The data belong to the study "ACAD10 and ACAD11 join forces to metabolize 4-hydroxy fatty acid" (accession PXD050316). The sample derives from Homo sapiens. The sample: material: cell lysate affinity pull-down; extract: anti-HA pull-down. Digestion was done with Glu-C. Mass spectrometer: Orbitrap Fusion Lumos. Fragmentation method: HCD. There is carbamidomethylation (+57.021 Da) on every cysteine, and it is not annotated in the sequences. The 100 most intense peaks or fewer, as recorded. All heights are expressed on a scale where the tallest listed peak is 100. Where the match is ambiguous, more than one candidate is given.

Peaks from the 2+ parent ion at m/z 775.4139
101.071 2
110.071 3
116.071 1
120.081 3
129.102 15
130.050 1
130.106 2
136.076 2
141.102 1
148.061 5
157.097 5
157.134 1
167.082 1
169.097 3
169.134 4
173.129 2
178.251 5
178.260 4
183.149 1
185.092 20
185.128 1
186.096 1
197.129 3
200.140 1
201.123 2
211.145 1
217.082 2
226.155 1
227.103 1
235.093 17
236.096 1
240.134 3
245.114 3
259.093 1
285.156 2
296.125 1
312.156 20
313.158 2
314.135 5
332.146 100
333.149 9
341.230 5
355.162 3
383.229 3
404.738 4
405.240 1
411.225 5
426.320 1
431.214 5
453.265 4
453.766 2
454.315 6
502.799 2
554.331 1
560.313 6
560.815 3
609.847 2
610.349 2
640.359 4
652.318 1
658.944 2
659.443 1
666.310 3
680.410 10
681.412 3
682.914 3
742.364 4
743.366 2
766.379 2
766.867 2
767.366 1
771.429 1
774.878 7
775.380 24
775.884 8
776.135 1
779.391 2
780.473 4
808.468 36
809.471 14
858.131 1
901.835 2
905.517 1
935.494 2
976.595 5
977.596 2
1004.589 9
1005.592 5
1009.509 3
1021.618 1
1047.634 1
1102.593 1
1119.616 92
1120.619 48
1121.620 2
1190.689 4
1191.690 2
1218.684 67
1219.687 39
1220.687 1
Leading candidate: ALRLPEQPVDVPSE
Reliability: very high
Also possible: none
PTMs: none
Bonds covered: 11 of 13
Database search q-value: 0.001
Precursor neutral mass: 1548.813 Da
Assigned peaks: 101.071 = imm. Q, 130.050 = y1-18, 148.061 = y1, 157.097 = internal PS-28, 157.134 = a2, 167.082 = internal PS-18, 169.134 = internal PV-28, 183.149 = internal LP-28, 185.092 = internal PS, 185.128 = b2, 186.096 = internal PS M+1, 197.129 = internal PV, 211.145 = internal LP, 217.082 = y2-18, 227.103 = internal PE, 235.093 = y2, 236.096 = y2 M+1, 312.156 = internal PVD, 313.158 = internal PVD M+1, 314.135 = y3-18, 332.146 = y3, 333.149 = y3 M+1, 341.230 = b3, 355.162 = internal PEQ, 404.738 = b7(2+), 405.240 = b7(2+) M+1, 411.225 = internal PVDV, 426.320 = a4, 431.214 = y4, 453.265 = b8(2+), 453.766 = b8(2+) M+1, 454.315 = b4, 502.799 = b9(2+), 560.313 = b10(2+), 560.815 = b10(2+) M+1, 609.847 = b11(2+), 610.349 = b11(2+) M+1, 666.310 = internal PEQPVD, 680.410 = b6, 681.412 = b6 M+1, 742.364 = y7, 743.366 = y7 M+1, 780.473 = a7, 808.468 = b7, 809.471 = b7 M+1, 905.517 = b8, 976.595 = a9, 977.596 = a9 M+1, 1004.589 = b9, 1005.592 = b9 M+1, 1102.593 = b10-17, 1119.616 = b10, 1120.619 = b10 M+1, 1121.620 = b10 M+2, 1190.689 = a11, 1191.690 = a11 M+1, 1218.684 = b11, 1219.687 = b11 M+1, 1220.687 = b11 M+2